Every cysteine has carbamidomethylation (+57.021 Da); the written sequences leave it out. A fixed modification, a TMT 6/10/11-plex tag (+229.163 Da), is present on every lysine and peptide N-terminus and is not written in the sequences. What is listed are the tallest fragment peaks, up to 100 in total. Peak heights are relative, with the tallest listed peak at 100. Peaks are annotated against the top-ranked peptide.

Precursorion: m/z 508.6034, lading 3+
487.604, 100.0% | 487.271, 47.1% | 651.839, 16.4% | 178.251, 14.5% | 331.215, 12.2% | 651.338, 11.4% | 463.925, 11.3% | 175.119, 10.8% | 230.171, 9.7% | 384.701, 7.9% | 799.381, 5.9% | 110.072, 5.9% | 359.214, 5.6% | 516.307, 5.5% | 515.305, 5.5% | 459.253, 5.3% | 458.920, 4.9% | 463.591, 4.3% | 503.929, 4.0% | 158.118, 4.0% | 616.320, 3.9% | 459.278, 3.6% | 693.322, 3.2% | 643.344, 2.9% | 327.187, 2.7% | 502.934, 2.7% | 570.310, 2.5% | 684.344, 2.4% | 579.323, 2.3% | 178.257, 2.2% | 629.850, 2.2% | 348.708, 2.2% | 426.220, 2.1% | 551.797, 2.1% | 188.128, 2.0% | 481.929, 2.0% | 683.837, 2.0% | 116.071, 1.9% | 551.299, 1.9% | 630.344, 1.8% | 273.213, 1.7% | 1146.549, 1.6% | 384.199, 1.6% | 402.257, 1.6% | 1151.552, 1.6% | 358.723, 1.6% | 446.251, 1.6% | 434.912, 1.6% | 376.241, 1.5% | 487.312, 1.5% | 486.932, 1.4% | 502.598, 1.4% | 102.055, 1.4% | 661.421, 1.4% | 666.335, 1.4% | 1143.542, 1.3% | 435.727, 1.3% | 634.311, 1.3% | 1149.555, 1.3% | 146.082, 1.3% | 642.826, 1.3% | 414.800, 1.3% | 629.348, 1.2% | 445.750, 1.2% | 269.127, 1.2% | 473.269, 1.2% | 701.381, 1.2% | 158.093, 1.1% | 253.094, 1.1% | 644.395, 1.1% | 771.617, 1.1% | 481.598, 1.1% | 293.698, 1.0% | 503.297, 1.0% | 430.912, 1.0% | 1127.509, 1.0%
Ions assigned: 102.055 is imm E, 158.093 is y(1)-NH3, 175.119 is y(1), 230.171 is intact tag, 331.215 is y(3) 2+, 359.214 is b(1), 445.750 is y(5) 2+, 459.278 is a(2), 487.271 is b(2), 502.598 is prec-H2O 3+, 570.310 is b(3)-CH4SO, 634.311 is b(3), 644.395 is y(3)-NH3, 661.421 is y(3), 666.335 is b(7)-H2O 2+, 799.381 is b(5)-CH4SO
Candidate: EQM(+15.99)NDKER - 95%
Error: +4.5 ppm | Intensity explained: 28% | Bond coverage: 5 of 7 | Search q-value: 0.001 | Order taken from the database: N4-D5, K6-E7

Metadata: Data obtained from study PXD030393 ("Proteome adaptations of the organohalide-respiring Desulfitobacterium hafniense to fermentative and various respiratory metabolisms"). Sample from Desulfitobacterium hafniense DCB-2. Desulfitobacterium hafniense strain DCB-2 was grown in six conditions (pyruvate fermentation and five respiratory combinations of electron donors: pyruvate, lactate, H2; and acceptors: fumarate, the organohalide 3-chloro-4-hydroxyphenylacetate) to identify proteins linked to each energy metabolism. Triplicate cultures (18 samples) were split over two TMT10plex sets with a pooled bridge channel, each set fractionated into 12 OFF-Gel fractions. Conditions of this sample: strain: DCB-2; material: cells; extract: OFF-Gel peptide fraction; fraction: 02. Protein digestion was performed with trypsin. Spectra were acquired by HCD fragmentation; the instrument was Orbitrap Fusion Lumos.